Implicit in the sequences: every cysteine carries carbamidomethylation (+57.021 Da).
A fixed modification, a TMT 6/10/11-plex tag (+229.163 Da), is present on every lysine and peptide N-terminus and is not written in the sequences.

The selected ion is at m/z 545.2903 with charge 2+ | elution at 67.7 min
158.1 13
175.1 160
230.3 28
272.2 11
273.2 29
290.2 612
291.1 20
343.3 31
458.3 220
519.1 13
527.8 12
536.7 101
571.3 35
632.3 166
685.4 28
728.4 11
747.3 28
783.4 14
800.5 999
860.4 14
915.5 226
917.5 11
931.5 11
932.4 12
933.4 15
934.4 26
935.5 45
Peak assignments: 175.1 (y(1) +R) | 290.2 (y(2) +D) | 632.3 (y(5) +IND) | 747.3 (y(6) +D) | 343.3 (b(1) +L) | 458.3 (b(2) +D) | 571.3 (b(3) +I) | 685.4 (b(4) +N) | 800.5 (b(5) +D) | 915.5 (b(6) +D) | 273.2 (y(2)-NH3) | 783.4 (b(5)-NH3)
Peptide call: LDINDDR
How sure: 99%
Modifications: only the fixed ones
Calculated mass: 1088.5665 Da
Mass error: -0.4 ppm
Explained intensity: 88%
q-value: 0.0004
Protein's organism: Paratrimastix pyriformis
Precursor neutral mass: 1088.566 Da

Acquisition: The origin of the sample is Paratrimastix pyriformis. Conditions of this sample: material: cells; tmt channels: differential centrifugation subcellular fractions (LOPIT). Digestion of the proteins employed trypsin. The instrument was Orbitrap Fusion, and the fragmentation method was CID. Expect fragment mass errors of up to 0.5 m/z.